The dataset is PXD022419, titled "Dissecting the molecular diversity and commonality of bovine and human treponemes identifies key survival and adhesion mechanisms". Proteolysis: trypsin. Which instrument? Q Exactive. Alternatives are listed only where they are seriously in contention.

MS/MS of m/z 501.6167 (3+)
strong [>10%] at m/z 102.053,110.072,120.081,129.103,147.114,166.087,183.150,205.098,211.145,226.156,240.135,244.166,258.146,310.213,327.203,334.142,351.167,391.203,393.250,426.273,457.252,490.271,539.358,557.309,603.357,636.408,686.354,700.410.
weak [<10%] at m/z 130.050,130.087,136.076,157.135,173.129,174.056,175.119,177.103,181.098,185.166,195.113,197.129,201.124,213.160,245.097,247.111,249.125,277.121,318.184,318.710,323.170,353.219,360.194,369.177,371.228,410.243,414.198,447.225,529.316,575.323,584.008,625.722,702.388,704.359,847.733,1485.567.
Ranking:
  EKLGFEVPLVM(+15.99)PK	0.99
Mods: oxidation on M11 | Formula: C70H115N15O19S | Calculated mass: 1501.8214 Da | Explained intensity: 84% | Residues whose order the peaks leave open: E1-K2, G4-F5
Assigned peaks: y6 at 700.410 | imm F at 120.081 | int(PL-CO) at 183.150 | y6-CH4SO at 636.408 | y2 at 244.166 | y1-H2O at 129.103 | int(PL) at 211.145 | y3-CH4SO at 327.203 | y4 at 490.271 | y5 at 603.357 | int(VPL) at 310.213 | b2-H2O at 240.135 | y3 at 391.203 | int(PLVM(+15.99)) at 457.252 | y1 at 147.114 | b2 at 258.146 | b5-H2O at 557.309 | y5-CH4SO at 539.358 | y2-H2O at 226.156 | b6-H2O at 686.354 | y4-CH4SO at 426.273 | int(GF) at 205.098 | int(GFE) at 334.142 | b4-H2O at 410.243 | int(GF-CO) at 177.103 | y1-NH3 at 130.087 | b3-H2O at 353.219 | int(LGFE) at 447.225 | b5 at 575.323 | b6 at 704.359 | int(LVM(+15.99)) at 360.194 | int(FE) at 277.121 | int(VM(+15.99)) at 247.111 | int(M(+15.99)P) at 245.097 | int(LGF) at 318.184 | int(LV) at 213.160 | b3 at 371.228 | int(VP) at 197.129 | int(FE-CO) at 249.125 | int(LV-CO) at 185.166